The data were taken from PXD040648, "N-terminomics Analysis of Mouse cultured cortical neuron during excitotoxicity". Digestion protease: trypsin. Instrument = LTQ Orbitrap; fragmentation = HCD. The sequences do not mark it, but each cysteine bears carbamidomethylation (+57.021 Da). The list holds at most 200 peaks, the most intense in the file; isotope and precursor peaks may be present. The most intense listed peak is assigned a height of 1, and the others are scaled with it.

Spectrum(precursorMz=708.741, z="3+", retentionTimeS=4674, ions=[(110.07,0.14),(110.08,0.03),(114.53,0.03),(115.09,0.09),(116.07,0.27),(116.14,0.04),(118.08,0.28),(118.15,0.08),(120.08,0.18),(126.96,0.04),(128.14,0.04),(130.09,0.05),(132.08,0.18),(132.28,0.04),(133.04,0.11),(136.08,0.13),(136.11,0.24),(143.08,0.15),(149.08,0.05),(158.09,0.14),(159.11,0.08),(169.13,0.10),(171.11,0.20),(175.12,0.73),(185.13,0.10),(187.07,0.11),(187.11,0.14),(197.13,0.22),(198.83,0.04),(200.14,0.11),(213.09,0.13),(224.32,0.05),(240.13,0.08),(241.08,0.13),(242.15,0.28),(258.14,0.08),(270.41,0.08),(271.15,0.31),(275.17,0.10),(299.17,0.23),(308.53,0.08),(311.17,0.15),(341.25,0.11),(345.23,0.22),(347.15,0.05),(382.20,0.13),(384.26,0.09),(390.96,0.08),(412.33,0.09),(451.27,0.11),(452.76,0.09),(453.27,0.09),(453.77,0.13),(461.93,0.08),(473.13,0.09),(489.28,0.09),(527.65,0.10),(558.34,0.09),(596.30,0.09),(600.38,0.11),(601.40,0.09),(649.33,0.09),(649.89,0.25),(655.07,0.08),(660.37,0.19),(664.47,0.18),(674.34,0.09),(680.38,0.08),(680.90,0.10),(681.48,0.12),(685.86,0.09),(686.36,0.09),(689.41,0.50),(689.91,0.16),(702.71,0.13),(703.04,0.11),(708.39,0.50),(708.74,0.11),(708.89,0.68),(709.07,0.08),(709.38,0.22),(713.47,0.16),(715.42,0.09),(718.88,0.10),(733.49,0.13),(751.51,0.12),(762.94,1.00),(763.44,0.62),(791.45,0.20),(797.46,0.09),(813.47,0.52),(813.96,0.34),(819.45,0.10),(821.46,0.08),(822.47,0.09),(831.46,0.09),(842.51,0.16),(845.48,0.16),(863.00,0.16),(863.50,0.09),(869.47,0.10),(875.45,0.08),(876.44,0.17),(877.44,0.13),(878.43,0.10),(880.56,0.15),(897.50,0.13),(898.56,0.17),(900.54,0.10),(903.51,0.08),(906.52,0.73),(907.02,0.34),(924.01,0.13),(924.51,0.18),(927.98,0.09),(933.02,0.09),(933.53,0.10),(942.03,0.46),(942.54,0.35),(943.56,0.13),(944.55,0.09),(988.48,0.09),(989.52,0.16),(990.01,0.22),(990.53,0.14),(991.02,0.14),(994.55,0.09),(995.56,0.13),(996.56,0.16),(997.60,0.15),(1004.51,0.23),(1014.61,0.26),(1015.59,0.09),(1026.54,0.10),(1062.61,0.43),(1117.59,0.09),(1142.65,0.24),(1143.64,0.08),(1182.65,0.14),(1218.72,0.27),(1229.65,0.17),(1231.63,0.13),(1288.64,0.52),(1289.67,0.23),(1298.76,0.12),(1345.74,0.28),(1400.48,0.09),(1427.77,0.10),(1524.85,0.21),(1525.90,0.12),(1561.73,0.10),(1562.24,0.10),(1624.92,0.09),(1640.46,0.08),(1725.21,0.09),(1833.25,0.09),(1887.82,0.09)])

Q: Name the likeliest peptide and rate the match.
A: AAVASVTPEK(me2)QATELALLQR (probable)

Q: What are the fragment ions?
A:
a2+ 115.09
b2+ 143.08
y1-NH3+ 158.09
y1+ 175.12
int(VAS-H2O) 240.13
b3+ 242.15
int(VAS) 258.14
b5-H2O+ 382.20
y5+ 600.38
y11++ 649.89
y6+ 713.47
y13++ 762.94
y13++ iso1 763.44
y14++ 813.47
y7+ 842.51
y15++ 863.00
y15++ iso1 863.50
y16-H2O++ 897.50
y16++ 906.52
y16++ iso1 907.02
y17-H2O++ 933.02
y17-H2O++ iso1 933.53
y17++ 942.03
y17++ iso1 942.54
y8+ 943.56
y8+ iso1 944.55
y9-H2O+ 996.56
y9+ 1014.61
precursor++ 1062.61
y10+ 1142.65
y11+ 1298.76
b15+ 1524.85